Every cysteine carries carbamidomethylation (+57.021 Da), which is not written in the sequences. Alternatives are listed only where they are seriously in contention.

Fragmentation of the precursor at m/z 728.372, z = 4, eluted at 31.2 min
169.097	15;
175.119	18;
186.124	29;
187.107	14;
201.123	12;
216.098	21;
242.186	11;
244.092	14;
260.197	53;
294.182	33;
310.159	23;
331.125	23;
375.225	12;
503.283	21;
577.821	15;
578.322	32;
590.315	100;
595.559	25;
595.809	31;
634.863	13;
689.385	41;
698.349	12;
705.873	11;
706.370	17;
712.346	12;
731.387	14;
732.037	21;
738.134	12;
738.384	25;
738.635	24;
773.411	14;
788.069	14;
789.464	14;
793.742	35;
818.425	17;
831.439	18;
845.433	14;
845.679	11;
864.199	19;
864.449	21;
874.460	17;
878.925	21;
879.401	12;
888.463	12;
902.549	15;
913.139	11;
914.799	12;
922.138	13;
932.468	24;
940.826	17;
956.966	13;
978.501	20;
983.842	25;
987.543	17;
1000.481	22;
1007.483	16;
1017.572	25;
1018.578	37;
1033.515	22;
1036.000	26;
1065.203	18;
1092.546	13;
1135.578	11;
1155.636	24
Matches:
1. APTESLKIASGVNTFCVKKYGSYDFK, probability 90%
Calculated monoisotopic mass: 2909.4633 Da | Intensity explained: 17% | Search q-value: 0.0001 | Precursor neutral mass: 2909.459 Da | Residues the ladder does not order: A1-P2, T3-K7, G11-V12, N13-V17, K19-D24
Fragment assignments: 294.182 (y2+) | 1036.000 (y18++) | 1000.481 (y17++) | 878.925 (y14++) | 1007.483 (y8+) | 169.097 (b2+) | 577.821 (b12++) | 956.966 (y16++) | 1092.546 (y19++) | 922.138 (b25+++) | 914.799 (y24+++) | 888.463 (b17++) | 1135.578 (y9+)

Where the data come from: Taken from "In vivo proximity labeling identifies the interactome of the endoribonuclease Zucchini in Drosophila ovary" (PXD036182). Sample: Drosophila melanogaster. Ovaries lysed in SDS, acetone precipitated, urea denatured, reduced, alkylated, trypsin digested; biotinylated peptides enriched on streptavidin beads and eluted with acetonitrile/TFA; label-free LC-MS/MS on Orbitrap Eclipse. Sample details: material: ovary; genotype: transgenic Zucchini-TurboID; treatment: bait: Zucchini-TurboID; extract: streptavidin-enriched biotinylated peptides. Digestion was done with trypsin. Which instrument and fragmentation? Orbitrap Eclipse and HCD.